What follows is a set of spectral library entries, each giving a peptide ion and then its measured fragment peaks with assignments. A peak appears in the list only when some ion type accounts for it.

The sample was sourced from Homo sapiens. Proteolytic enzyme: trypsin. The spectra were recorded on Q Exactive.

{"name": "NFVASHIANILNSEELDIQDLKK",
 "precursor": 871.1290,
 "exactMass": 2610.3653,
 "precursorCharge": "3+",
 "peakList": {"234.124": [1.00, "a2"],"262.119": [0.79, "b2"],"954.479": [0.73, "b9"],"1067.565": [0.70, "b10"],"361.187": [0.53, "b3"],"859.488": [0.51, "y7"],"1431.734": [0.39, "y12"],"972.574": [0.39, "y8"],"129.103": [0.36, "y1-H2O"],"1101.618": [0.33, "y9"],"744.465": [0.32, "y6"],"1317.696": [0.28, "y11"],"1180.650": [0.27, "b11"],"120.081": [0.24, "Imm-F"],"147.113": [0.23, "y1"],"477.744": [0.22, "b9²⁺"],"275.208": [0.22, "y2"],"631.379": [0.21, "y5"],"503.320": [0.21, "y4"],"769.397": [0.21, "b7"],"388.292": [0.20, "y3"],"534.284": [0.20, "b10²⁺"],"840.438": [0.19, "b8"],"1230.655": [0.18, "y10"],"202.083": [0.17, "int NS"],"1126.108": [0.17, "y20²⁺"],"228.134": [0.15, "int NI"],"130.087": [0.14, "y1-NH3"],"656.319": [0.13, "b6"],"716.373": [0.13, "y12²⁺"],"346.124": [0.10, "int SEE"],"1414.716": [0.10, "y12-NH3"],"357.175": [0.10, "int DIQ"],"1294.684": [0.09, "b12"],"200.139": [0.09, "int NI-CO"],"1175.629": [0.09, "y21²⁺"],"659.349": [0.09, "y11²⁺"],"1083.593": [0.08, "y9-H2O"],"217.082": [0.08, "int SE"],"691.361": [0.08, "b13²⁺"],"110.072": [0.08, "Imm-H"],"1090.579": [0.08, "y19²⁺"],"472.203": [0.08, "int DIQD"],"299.172": [0.07, "int IAN"],"259.093": [0.07, "int EE"],"865.453": [0.07, "precursor-NH3³⁺"],"432.224": [0.07, "b4"],"102.056": [0.07, "Imm-E"],"296.136": [0.07, "int ASH"]}}
Confidence: 99%

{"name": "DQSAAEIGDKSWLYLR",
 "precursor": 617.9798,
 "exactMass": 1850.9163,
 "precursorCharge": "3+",
 "peakList": {"244.093": [1.00, "b2"],"804.923": [0.71, "y14²⁺"],"1137.604": [0.62, "y9"],"837.459": [0.52, "y6"],"227.066": [0.50, "b2-NH3"],"175.119": [0.50, "y1"],"625.850": [0.42, "y10²⁺"],"725.886": [0.42, "y12²⁺"],"359.155": [0.41, "int SAAE"],"159.092": [0.40, "Imm-W"],"761.406": [0.39, "y13²⁺"],"136.076": [0.36, "Imm-Y"],"201.087": [0.36, "int AE"],"451.264": [0.35, "y3"],"690.370": [0.34, "y11²⁺"],"226.081": [0.32, "b2-H2O"],"230.112": [0.28, "int SAA"],"564.348": [0.27, "y4"],"681.366": [0.26, "y11-H2O²⁺"],"750.433": [0.26, "y5"],"159.076": [0.25, "int SA"],"569.306": [0.24, "y9²⁺"],"216.097": [0.24, "a2"],"102.055": [0.24, "Imm-E"],"313.112": [0.23, "b3-H2O"],"288.203": [0.21, "y2"],"965.548": [0.17, "y7"],"101.072": [0.17, "Imm-Q"],"131.082": [0.17, "int SA-CO"],"1250.688": [0.16, "y10"],"215.139": [0.14, "int EI-CO"],"272.123": [0.12, "int AAE"],"143.082": [0.07, "int AA"],"483.280": [0.07, "y7²⁺"],"243.133": [0.07, "int EI"]}}
Confidence: 99%